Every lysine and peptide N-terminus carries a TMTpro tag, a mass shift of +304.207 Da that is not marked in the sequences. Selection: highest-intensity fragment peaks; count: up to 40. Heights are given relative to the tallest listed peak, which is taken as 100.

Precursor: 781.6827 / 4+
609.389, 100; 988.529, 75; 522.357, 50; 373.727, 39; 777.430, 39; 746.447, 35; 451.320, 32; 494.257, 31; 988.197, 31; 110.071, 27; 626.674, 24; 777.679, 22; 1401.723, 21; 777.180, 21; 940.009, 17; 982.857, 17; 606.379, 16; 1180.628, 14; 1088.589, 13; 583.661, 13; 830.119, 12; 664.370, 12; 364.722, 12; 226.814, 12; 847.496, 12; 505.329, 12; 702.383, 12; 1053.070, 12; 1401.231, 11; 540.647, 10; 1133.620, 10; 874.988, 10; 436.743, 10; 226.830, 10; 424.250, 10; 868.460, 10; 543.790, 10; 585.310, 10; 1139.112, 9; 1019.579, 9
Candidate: TVTHEDVTKEELGGATTHSAK - 99%
Modifications: only the fixed ones
Matched intensity: 75%
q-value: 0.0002
From protein: Propionyl-CoA carboxylase beta chain (pccB, Q6MGR4)
Position in protein: 208-228
Organism: Bdellovibrio bacteriovorus
Observed mass: 3122.702 Da
Residues the ladder does not order: T1-V2, H4-E5, T8-K9
Matched peaks: {"609.389": "y3", "522.357": "y2", "373.727": "y4^2+", "777.430": "precursor-NH3^4+", "746.447": "y4", "451.320": "y1", "494.257": "b6^2+", "110.071": "imm H", "626.674": "b11^3+", "777.679": "precursor-NH3^4+ 13C", "777.180": "precursor-H2O^4+", "606.379": "b3", "1180.628": "b17-H2O^2+", "1088.589": "b15^2+", "583.661": "b10^3+", "664.370": "b12^3+", "364.722": "y4-H2O^2+", "847.496": "y5", "505.329": "b2", "702.383": "b14^3+", "1053.070": "b14^2+", "540.647": "b9^3+", "1133.620": "y9", "874.988": "b10^2+", "436.743": "b5^2+", "424.250": "y5^2+", "543.790": "b7^2+", "585.310": "b8-H2O^2+", "1139.112": "b16^2+", "1019.579": "y7"}

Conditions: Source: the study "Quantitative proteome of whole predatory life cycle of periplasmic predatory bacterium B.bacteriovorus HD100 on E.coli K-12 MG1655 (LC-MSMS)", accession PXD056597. Species of origin: Bdellovibrio bacteriovorus HD100. Conditions of this sample: strain: HD100 and K-12 MG1655; material: cell pellet; genotype: wild type; medium: Ca/HEPES buffer. Protein cleavage by trypsin. Analysis was carried out on Orbitrap Fusion Lumos.